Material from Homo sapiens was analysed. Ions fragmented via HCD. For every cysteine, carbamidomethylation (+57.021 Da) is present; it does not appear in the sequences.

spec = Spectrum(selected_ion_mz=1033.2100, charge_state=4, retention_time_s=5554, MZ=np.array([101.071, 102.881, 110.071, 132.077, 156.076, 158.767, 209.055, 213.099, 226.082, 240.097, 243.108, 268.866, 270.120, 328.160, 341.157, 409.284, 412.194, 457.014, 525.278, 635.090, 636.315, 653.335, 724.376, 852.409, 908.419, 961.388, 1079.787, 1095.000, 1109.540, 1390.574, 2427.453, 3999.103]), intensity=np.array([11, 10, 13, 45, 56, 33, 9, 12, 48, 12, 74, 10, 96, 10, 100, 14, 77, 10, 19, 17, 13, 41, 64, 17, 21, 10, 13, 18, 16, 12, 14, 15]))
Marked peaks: 156.076 y1+, 213.099 y2+, 270.120 y3+, 341.157 y4+, 412.194 y5+, 525.278 y6+, 653.335 y7+, 724.376 y8+, 1109.540 y11+, 243.108 b2+, 636.315 y7-NH3+, 226.082 b2-NH3+, 328.160 internal QQA, 101.071 immonium Q, 110.071 immonium H
Putative peptide: NQPSPDAAASQTQTSPAHPSVDPCTEESEEQQAQLAAGGH picked at isotope +1
P(correct): 85%
Theoretical neutral mass: 4127.7999 Da | From protein: Major facilitator superfamily domain-containing protein 6 (MFSD6, Q6ZSS7) | Location: 752-791 | Residues whose order the peaks leave open: N1-Q2, P3-E29, E30-Q32